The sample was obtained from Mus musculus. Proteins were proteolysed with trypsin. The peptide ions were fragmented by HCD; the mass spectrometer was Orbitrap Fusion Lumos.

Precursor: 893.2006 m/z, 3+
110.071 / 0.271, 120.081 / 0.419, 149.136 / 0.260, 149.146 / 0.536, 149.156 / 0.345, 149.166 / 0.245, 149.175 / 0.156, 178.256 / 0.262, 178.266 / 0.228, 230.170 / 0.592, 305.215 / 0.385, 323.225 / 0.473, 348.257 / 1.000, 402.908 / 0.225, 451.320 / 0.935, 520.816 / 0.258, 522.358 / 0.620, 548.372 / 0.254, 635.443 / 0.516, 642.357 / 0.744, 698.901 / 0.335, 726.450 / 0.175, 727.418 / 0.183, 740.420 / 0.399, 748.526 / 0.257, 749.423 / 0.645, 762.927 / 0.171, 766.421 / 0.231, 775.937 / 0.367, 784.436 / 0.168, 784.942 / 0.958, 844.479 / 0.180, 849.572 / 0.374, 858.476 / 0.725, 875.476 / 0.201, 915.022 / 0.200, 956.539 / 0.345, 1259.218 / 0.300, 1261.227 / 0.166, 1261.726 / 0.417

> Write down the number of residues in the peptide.
The peptide is 17 residues long.

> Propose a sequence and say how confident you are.
#1 [+304.2071]-TK[+304.2071]SN[+0.9840]GADLTAFLTLLAK[+304.2071] (95%)

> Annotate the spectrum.
784.942  b10^2+
451.320  y1
642.357  b7^2+
858.476  b11^2+
749.423  b9^2+
522.358  y2
635.443  y3
120.081  immonium F
740.420  b9-H2O^2+
305.215  tag ion
849.572  y5
775.937  b10-H2O^2+
956.539  b13-H2O^2+
698.901  b8^2+
520.816  b4^2+
748.526  y4
915.022  b12^2+

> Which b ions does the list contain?
b4, b7, b8, b9, b10, b11 and b12.